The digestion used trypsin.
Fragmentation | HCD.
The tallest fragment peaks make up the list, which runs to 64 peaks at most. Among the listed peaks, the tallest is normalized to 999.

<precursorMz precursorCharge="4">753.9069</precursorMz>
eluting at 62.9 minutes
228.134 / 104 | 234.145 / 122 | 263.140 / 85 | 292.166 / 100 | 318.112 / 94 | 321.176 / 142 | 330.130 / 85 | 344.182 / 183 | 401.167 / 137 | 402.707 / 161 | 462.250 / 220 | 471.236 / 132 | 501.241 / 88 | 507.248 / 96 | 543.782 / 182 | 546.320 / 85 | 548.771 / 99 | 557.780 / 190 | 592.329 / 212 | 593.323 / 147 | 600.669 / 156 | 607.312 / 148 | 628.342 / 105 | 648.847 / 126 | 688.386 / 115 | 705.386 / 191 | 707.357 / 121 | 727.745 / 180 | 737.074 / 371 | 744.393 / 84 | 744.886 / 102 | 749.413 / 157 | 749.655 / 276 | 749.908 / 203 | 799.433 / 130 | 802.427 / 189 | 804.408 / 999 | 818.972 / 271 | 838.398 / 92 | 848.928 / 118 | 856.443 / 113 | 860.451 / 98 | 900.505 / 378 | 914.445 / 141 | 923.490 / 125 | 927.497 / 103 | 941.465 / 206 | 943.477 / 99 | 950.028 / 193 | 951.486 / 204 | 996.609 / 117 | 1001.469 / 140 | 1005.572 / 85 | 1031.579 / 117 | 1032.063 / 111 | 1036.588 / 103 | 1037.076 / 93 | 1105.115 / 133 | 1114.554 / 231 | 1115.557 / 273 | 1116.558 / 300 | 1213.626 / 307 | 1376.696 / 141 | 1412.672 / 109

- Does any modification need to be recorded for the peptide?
  No, there is none to report.

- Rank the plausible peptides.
    SRKESYSIYVYKVLKQVHPDTGISSK	secure

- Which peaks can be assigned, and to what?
  234.145 = y2+, 321.176 = y3+, 592.329 = y6+, 707.357 = y7+, 804.408 = y8+, 402.707 = y8++, 941.465 = y9+, 471.236 = y9++, 648.847 = y12++, 705.386 = y13++, 818.972 = y15++, 546.320 = y15+++, 900.505 = y16++, 600.669 = y16+++, 950.028 = y17++, 1031.579 = y18++, 838.398 = b7+, 951.486 = b8+, 1114.554 = b9+, 557.780 = b9++, 1213.626 = b10+, 607.312 = b10++, 1376.696 = b11+, 802.427 = b13++, 1036.588 = b17++, 1105.115 = b18++, 737.074 = b18+++, 860.451 = b22+++, 548.771 = b9-H2O++, 923.490 = a8+, 749.413 = prec-H2O++++, 749.655 = prec-NH3++++, 228.134 = internal QV, 263.140 = internal YV, 292.166 = internal YK, 749.908 = prec-NH3++++ isotope, 1115.557 = b9+ isotope, 1116.558 = b9+ 2nd isotope

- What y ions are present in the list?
  y2, y3, y6, y7, y8, y9, y12, y13, y15, y16, y17 and y18.

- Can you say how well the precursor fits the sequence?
  Against the calculated m/z of 753.9093, the error is -3.2 ppm.